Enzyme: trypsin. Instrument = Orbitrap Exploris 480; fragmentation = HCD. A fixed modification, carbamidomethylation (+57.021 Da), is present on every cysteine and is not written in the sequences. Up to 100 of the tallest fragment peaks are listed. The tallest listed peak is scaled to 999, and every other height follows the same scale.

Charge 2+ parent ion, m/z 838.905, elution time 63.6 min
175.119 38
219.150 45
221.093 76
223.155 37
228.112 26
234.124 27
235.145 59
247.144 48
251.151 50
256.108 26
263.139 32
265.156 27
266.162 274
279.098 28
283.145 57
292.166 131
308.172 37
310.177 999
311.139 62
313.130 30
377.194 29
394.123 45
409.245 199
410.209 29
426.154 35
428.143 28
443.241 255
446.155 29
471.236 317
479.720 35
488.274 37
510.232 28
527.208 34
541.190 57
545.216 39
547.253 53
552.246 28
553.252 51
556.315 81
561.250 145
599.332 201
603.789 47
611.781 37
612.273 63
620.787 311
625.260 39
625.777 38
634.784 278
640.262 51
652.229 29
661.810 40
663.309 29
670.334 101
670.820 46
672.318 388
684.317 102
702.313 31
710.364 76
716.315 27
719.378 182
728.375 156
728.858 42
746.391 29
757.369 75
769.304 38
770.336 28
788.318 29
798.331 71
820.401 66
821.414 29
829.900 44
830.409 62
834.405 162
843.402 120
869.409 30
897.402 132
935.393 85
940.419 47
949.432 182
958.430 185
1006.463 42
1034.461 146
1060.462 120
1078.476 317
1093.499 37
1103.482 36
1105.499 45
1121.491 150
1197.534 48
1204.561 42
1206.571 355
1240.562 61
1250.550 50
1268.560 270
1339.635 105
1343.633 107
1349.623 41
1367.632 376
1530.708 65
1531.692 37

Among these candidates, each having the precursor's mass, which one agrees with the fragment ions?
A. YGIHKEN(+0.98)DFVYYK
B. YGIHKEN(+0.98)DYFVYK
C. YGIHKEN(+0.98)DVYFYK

It's B: YGIHKEN(+0.98)DYFVYK. Matches among the b and y ions: 24 for A, 26 for B and 21 for C.

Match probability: 0.99
Peaks accounted for:
* 310.18 = y2
* 672.32 = y10++
* 1367.63 = b11
* 1206.57 = y9
* 471.24 = b4
* 1078.48 = y8
* 634.78 = b10++
* 266.16 = int(HK)
* 1268.56 = b10
* 443.24 = a4
* 599.33 = b5
* 409.25 = y3
* 958.43 = b8
* 949.43 = y7
* 719.38 = y5
* 834.41 = y6
* 728.38 = b6
* 1121.49 = b9
* 561.25 = b9++
* 292.17 = y2-H2O
* 843.40 = b7
* 1060.46 = y8-H2O
* 1343.63 = y10
* 1339.64 = a11
* 684.32 = b11++
* 556.32 = y4
* 221.09 = b2
* 710.36 = b6-H2O
* 757.37 = y12++
* 830.41 = prec-H2O++ isotope
* 311.14 = int(YF)
* 1240.56 = a10
* 235.15 = int(VY-CO)
* 283.15 = int(YF-CO)
* 541.19 = int(N(+0.98)DYF)
* 251.15 = int(IH)
* 1250.55 = b10-H2O
* 247.14 = int(FV)
* 940.42 = b8-H2O
* 603.79 = y9++
* 219.15 = int(FV-CO)
* 394.12 = int(N(+0.98)DY)
* 829.90 = prec-H2O++
* 728.86 = y11++
* 1349.62 = b11-H2O
* 625.78 = b10-H2O++
* 1093.50 = a9
* 308.17 = int(GIH)
* 223.16 = int(IH-CO)
* 1103.48 = b9-H2O
* 479.72 = b8++
* 263.14 = int(VY)
* 663.31 = y10-H2O++
* 410.21 = int(YFV)
* 279.10 = int(DY)
* 552.25 = b9-H2O++
* 510.23 = int(HKEN(+0.98))